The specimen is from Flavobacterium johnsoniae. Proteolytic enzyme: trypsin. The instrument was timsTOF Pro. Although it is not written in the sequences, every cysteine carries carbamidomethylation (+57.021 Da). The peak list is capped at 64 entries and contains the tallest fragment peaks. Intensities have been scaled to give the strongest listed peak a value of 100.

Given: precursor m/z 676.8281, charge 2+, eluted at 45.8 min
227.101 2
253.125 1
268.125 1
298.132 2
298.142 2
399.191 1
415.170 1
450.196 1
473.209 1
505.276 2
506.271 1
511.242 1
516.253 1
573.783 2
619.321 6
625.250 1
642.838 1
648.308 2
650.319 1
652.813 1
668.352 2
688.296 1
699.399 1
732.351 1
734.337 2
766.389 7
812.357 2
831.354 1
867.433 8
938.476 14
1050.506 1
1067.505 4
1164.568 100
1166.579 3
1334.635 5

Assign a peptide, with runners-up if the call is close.
STPEATFNPNFK (99%)

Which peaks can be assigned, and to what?
y4 = 505.28; y5 = 619.32; y6 = 766.39; y7 = 867.43; y8 = 938.48; y9 = 1067.51; y10 = 1164.57; b7 = 734.34; y10-H2O²⁺ = 573.78; b3-H2O = 268.13; b8-NH3 = 831.35; int(PE) = 227.10; int(PEA) = 298.14

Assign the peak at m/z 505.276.
The ion y4 gives the peak at m/z 505.276; it corresponds to the last 4 residues (PNFK), charge 1+.

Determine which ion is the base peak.
For m/z 1164.568, the assignment is y10: the last 10 residues (PEATFNPNFK), charge 1+.

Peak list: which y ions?
y4, y5, y6, y7, y8, y9 and y10.